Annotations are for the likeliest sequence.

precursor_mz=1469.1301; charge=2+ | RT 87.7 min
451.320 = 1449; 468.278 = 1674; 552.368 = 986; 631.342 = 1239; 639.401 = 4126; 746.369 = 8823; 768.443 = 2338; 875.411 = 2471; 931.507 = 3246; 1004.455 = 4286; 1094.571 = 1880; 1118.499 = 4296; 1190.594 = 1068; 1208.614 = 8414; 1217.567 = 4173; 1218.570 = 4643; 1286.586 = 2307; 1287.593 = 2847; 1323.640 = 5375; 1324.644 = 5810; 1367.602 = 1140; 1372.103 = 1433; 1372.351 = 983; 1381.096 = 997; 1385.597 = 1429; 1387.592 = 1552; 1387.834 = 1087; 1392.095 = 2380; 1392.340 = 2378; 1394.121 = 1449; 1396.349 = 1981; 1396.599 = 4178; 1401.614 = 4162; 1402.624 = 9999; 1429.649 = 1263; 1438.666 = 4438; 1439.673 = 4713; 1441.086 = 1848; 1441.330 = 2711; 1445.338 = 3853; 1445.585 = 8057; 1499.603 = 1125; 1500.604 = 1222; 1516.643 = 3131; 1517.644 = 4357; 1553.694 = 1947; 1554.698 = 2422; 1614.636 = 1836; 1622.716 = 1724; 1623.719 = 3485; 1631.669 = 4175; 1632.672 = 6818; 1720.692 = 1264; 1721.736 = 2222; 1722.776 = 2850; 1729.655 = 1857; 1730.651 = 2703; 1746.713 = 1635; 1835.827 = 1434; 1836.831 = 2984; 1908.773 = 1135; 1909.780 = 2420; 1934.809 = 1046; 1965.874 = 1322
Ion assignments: 451.32 [y1], 552.37 [y2], 639.40 [y3], 768.44 [y4], 931.51 [y5], 1094.57 [y6], 1208.61 [y7], 1323.64 [y8], 1438.67 [y9], 1553.69 [y10], 1720.69 [y11], 468.28 [b1], 631.34 [b2], 746.37 [b3], 875.41 [b4], 1004.46 [b5], 1118.50 [b6], 1217.57 [b7], 1499.60 [b9], 1729.66 [b11], 1190.59 [y7-H2O], 1622.72 [y11-H3PO4], 1835.83 [y13-H3PO4], 1286.59 [b8-H3PO4], 1401.61 [b9-H3PO4], 1516.64 [b10-H3PO4], 1631.67 [b11-H3PO4], 1908.77 [b13-H3PO4], 1218.57 [b7 isotope], 1287.59 [b8-H3PO4 isotope], 1324.64 [y8 isotope], 1439.67 [y9 isotope], 1500.60 [b9 isotope], 1517.64 [b10-H3PO4 isotope], 1554.70 [y10 isotope], 1632.67 [b11-H3PO4 isotope], 1730.65 [b11 isotope], 1836.83 [y13-H3PO4 isotope], 1909.78 [b13-H3PO4 isotope]
Interpretation: [+304.2071]-YYDEENVS[+79.9663]DDDNYYESTK[+304.2071], firm, 99%
Modifications: a TMTpro tag on the N-terminus, phosphorylation on S8 and a TMTpro tag on K18
Precursor error: +1.6 ppm
Bond coverage: 17 of 17
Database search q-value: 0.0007
Observed mass: 2936.246 Da

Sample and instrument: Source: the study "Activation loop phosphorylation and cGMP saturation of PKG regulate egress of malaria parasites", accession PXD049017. The sample originates from Plasmodium falciparum 3D7. Conditions of this sample: strain: 3D7; material: schizonts; treatment: compound 2 for 2 h then washout for 15 min; extract: phosphopeptides (SMOAC TiO2 and Fe-NTA), high pH reversed-phase fraction; tmt mix: PKG-GFP control, pkg T695A and pkg T695E lines (rapamycin treated), 3 biological x 2 technical replicates; fraction: 4. Enzymatic digestion was performed using trypsin. MS/MS on Orbitrap Eclipse, fragmentation by CID.